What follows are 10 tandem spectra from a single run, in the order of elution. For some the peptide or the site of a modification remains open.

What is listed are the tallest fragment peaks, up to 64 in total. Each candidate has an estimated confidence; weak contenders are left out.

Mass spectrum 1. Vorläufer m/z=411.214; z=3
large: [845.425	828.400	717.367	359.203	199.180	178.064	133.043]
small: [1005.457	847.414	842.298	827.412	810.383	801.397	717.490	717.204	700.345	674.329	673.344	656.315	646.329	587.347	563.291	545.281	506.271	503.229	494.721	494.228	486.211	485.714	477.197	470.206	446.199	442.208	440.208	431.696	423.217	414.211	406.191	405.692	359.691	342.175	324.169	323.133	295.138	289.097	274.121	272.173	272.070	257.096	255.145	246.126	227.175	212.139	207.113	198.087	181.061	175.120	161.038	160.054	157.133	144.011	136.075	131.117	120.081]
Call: LIC(+57.02)QAT(-18.01)GFSPR (90%)
PTMs: carbamidomethylation on C3 and dehydration on T6
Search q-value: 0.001
Stretches of unproven order: none
Fragment ions:
m/z 120.081: imm. F
m/z 133.043: imm. C(cam)
m/z 175.120: y1
m/z 199.180: a2
m/z 227.175: b2
m/z 246.126: internal IC(+57.02)-CO
m/z 255.145: y2-NH3
m/z 272.173: y2
m/z 274.121: internal IC(+57.02)
m/z 289.097: internal C(+57.02)Q
m/z 342.175: y3-NH3
m/z 359.203: y3
m/z 414.211: y8-H2O²⁺
m/z 423.217: y8²⁺
m/z 494.228: y9-H2O²⁺
m/z 494.721: y9-NH3²⁺
m/z 503.229: y9²⁺
m/z 506.271: y4
m/z 545.281: y5-H2O
m/z 563.291: y5
m/z 646.329: y6
m/z 700.345: y7-NH3
m/z 717.367: y7
m/z 827.412: y8-H2O
m/z 828.400: y8-NH3
m/z 845.425: y8
m/z 1005.457: y9

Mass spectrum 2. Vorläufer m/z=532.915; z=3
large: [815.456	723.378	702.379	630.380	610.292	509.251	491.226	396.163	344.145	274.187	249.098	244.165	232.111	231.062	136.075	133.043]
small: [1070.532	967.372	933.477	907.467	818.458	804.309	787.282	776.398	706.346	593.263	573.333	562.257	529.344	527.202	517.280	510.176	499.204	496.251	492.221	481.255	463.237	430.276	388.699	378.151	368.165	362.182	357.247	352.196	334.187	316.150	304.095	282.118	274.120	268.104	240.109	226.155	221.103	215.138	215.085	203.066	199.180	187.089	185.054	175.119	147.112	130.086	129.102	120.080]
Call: C(+57.02)VNH(+15.99)YGGYLC(+57.02)LPK (70%)
Fragment ions:
m/z 129.102: y1-H2O
m/z 130.086: y1-NH3
m/z 133.043: a1
m/z 136.075: imm. Y
m/z 147.112: y1
m/z 226.155: y2-H2O
m/z 232.111: a2
m/z 244.165: y2
m/z 357.247: y3
m/z 499.204: a4
m/z 510.176: b4-NH3
m/z 517.280: y4
m/z 527.202: b4
m/z 776.398: y6-NH3
m/z 787.282: b7-NH3
m/z 804.309: b7
m/z 907.467: y8
m/z 967.372: b8
m/z 1070.532: y9

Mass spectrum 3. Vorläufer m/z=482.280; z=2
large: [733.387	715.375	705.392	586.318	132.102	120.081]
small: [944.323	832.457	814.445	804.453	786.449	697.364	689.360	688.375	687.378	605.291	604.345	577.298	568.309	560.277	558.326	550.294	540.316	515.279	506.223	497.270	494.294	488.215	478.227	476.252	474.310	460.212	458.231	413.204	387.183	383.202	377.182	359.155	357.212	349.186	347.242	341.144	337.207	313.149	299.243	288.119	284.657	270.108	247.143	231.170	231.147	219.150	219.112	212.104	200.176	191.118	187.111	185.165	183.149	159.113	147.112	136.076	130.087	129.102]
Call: KVEGTAFVI (99%)
PTMs: none
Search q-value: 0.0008
Protein: Complement C3 (C3, P01024)
Location: 264-272
Termini: one end was not made by the enzyme
Stretches of unproven order: K1-E3, G4-T5
Fragment ions:
m/z 120.081: imm. F
m/z 132.102: y1
m/z 191.118: internal AF-CO
m/z 200.176: a2
m/z 219.112: internal AF
m/z 219.150: internal FV-CO
m/z 231.170: y2
m/z 247.143: internal FV
m/z 270.108: internal EGT-H2O
m/z 284.657: b6-H2O²⁺
m/z 288.119: internal EGT
m/z 357.212: b3
m/z 359.155: internal EGTA
m/z 377.182: internal GTAF
m/z 497.270: b5-H2O
m/z 515.279: b5
m/z 558.326: a6
m/z 568.309: b6-H2O
m/z 586.318: b6
m/z 705.392: a7
m/z 715.375: b7-H2O
m/z 733.387: b7
m/z 814.445: b8-H2O
m/z 832.457: b8

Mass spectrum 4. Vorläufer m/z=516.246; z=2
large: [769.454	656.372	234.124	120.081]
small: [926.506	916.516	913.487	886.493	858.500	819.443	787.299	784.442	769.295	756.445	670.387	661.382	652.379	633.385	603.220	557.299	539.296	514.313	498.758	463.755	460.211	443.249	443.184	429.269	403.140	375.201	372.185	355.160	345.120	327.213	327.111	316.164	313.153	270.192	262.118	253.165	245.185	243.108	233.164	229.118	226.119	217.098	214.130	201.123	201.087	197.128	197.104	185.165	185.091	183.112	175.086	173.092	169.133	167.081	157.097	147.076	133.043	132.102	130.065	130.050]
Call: AEGGQC(+57.02)PSLL (75%)
Fragment ions:
m/z 132.102: y1
m/z 133.043: imm. C(cam)
m/z 173.092: a2
m/z 201.087: b2
m/z 245.185: y2
m/z 429.269: y4
m/z 443.184: b5
m/z 603.220: b6
m/z 769.295: b8-H2O
m/z 787.299: b8

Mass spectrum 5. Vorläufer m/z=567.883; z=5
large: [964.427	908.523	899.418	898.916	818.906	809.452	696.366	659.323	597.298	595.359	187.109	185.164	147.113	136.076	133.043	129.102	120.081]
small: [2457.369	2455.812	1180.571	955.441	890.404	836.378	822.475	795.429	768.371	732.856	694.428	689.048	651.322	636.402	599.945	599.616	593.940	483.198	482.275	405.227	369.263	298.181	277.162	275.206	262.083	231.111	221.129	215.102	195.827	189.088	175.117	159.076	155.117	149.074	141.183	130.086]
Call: LVRPEVDVMC(+57.02)TAFHDNEE(+57.02)TFLKK (50%) / LVRPEVDVMC(+57.02)TAFH(+57.02)DNEETFLKK (10%) / LVRPEVDVMC(+57.02)TAFHDNE(+57.02)ETFLKK (10%)
Fragment ions, taking the likeliest candidate:
m/z 120.081: imm. F
m/z 129.102: y1-H2O
m/z 130.086: y1-NH3
m/z 133.043: imm. C(cam)
m/z 147.113: y1
m/z 185.164: a2
m/z 187.109: internal VD-CO
m/z 215.102: internal VD
m/z 262.083: internal C(+57.02)T
m/z 275.206: y2
m/z 298.181: b5²⁺
m/z 369.263: b3
m/z 405.227: b7²⁺
m/z 595.359: b5
m/z 599.616: y14³⁺
m/z 599.945: y14³⁺ 13C
m/z 636.402: y5
m/z 659.323: y10²⁺
m/z 694.428: b6
m/z 732.856: y11²⁺
m/z 768.371: y12²⁺
m/z 809.452: b7
m/z 818.906: y13²⁺
m/z 822.475: y6
m/z 890.404: y14-NH3²⁺
m/z 898.916: y14²⁺
m/z 899.418: y14²⁺ 13C
m/z 908.523: b8
m/z 955.441: y15-H2O²⁺
m/z 964.427: y15²⁺
m/z 1180.571: y9

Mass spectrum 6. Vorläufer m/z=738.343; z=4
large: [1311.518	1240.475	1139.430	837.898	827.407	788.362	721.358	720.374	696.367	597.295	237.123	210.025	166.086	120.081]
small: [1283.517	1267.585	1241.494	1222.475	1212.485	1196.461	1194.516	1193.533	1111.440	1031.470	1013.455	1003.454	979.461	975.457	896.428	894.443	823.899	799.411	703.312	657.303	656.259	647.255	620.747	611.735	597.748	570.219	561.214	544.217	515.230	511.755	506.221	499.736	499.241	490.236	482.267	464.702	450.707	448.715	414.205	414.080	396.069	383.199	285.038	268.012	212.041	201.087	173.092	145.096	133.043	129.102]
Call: KAPDAGGC(+57.02)LHADPDLGVLC(+57.02)PTGC(+57.02)QLQEA (90%)
PTMs: carbamidomethylation on C8, carbamidomethylation on C19 and carbamidomethylation on C23
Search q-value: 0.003
Protein: Fibrinogen beta chain (FGB, P02675)
Location: 88-115
Termini: one end was not made by the enzyme
Stretches of unproven order: K1-G7, C8-D12, P13-D14, L15-G16, P20-A28
Fragment ions:
m/z 133.043: imm. C(cam)
m/z 201.087: y2-H2O
m/z 597.295: b7
m/z 703.312: b14²⁺
m/z 788.362: b16²⁺
m/z 837.898: b17²⁺
m/z 894.443: b18²⁺
m/z 1003.454: y9
m/z 1193.533: b12

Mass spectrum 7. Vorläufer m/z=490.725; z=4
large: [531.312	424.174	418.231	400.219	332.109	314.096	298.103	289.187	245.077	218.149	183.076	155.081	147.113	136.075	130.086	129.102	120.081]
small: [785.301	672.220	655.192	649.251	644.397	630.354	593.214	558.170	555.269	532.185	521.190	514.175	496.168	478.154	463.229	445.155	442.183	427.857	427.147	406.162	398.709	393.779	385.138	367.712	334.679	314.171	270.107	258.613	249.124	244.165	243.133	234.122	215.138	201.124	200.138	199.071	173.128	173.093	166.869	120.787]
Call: EADESLNFEEQILEAAK plus an aluminium ion in place of three protons (+23.958 Da), site not determined (90%)
Protein: Talin-1 (TLN1, Q9Y490)
Location: 2334-2350
Fragment ions:
m/z 120.081: imm. F
m/z 129.102: y1-H2O
m/z 130.086: y1-NH3
m/z 147.113: y1
m/z 173.093: a2
m/z 183.076: b2-H2O
m/z 200.138: y2-H2O
m/z 201.124: y2-NH3
m/z 218.149: y2
m/z 245.077: internal DE
m/z 289.187: y3
m/z 298.103: b3-H2O
m/z 314.096: internal DES-H2O
m/z 332.109: internal DES
m/z 334.679: y6²⁺
m/z 398.709: y7²⁺
m/z 406.162: internal FEE
m/z 424.174: y4-H2O
m/z 427.147: b4-H2O
m/z 442.183: y4
m/z 445.155: b4
m/z 463.229: y8²⁺
m/z 514.175: b5-H2O
m/z 532.185: b5
m/z 555.269: y5

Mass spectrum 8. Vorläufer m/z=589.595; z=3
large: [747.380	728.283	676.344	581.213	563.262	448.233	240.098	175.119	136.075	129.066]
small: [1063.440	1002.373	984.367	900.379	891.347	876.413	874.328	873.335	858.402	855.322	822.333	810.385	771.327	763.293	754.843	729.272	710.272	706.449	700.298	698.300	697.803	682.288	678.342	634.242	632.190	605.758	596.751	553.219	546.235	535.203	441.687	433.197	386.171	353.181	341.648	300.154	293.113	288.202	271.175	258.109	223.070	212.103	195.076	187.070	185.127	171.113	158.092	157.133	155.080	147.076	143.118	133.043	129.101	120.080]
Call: EQLGEFYEALDC(+57.02)LR plus an aluminium ion in place of three protons (+23.958 Da), site not determined (90%)
Protein: Alpha-1-acid glycoprotein 1 (ORM1, P02763)
Location: 154-167
Fragment ions:
m/z 120.080: imm. F
m/z 133.043: imm. C(cam)
m/z 136.075: imm. Y
m/z 143.118: internal LG-CO
m/z 157.133: internal AL-CO
m/z 158.092: y1-NH3
m/z 171.113: internal LG
m/z 175.119: y1
m/z 185.127: internal AL
m/z 187.070: internal GE
m/z 240.098: b2-H2O
m/z 258.109: b2
m/z 271.175: y2-NH3
m/z 288.202: y2
m/z 300.154: internal LGE
m/z 353.181: b3-H2O
m/z 441.687: y7-H2O²⁺
m/z 448.233: y3
m/z 546.235: y4-NH3
m/z 563.262: y4
m/z 596.751: y9-H2O²⁺
m/z 605.758: y9²⁺
m/z 676.344: y5
m/z 747.380: y6
m/z 900.379: y7
m/z 1002.373: b8-H2O
m/z 1063.440: y8

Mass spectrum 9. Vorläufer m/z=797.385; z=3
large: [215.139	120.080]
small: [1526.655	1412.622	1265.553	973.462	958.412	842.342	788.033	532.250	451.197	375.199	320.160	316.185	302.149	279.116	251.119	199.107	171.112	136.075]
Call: ATFMVGSYGPRPEEYEFLTPV (60%)
Fragment ions:
m/z 120.080: imm. F
m/z 136.075: imm. Y
m/z 171.112: internal TP-CO
m/z 199.107: internal TP
m/z 215.139: y2
m/z 251.119: internal FM-CO
m/z 279.116: internal FM
m/z 302.149: b3-H2O
m/z 316.185: y3
m/z 320.160: b3
m/z 451.197: b4
m/z 532.250: b5-H2O

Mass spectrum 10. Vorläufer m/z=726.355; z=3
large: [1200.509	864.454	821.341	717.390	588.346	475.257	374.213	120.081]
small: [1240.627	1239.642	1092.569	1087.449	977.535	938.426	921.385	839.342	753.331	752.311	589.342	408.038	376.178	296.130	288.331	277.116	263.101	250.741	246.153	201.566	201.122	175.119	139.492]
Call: IPESGGD(-18.01)NSVFDIFELTGAAR (30%) / IPES(-18.01)GGDNSVFDIFELTGAAR (25%) / IPE(-18.01)SGGDNSVFDIFELTGAAR (15%) / IPESGGDNS(-18.01)VFDIFELTGAAR (15%)
Protein: Thrombospondin-1 (THBS1, P07996)
Location: 21-41
Fragment ions, taking the likeliest candidate:
m/z 120.081: imm. F
m/z 175.119: y1
m/z 246.153: y2
m/z 263.101: internal FD
m/z 277.116: internal FE
m/z 374.213: y4
m/z 475.257: y5
m/z 588.346: y6
m/z 717.390: y7
m/z 752.311: b8
m/z 821.341: b9-H2O
m/z 839.342: b9
m/z 864.454: y8
m/z 921.385: b10-NH3
m/z 938.426: b10
m/z 977.535: y9
m/z 1092.569: y10
m/z 1200.509: b12
m/z 1239.642: y11

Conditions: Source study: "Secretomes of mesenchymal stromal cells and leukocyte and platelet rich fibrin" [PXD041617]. The material is from Homo sapiens. The digest was prepared with trypsin. The peptide ions were fragmented by HCD; the mass spectrometer was LTQ Orbitrap Elite.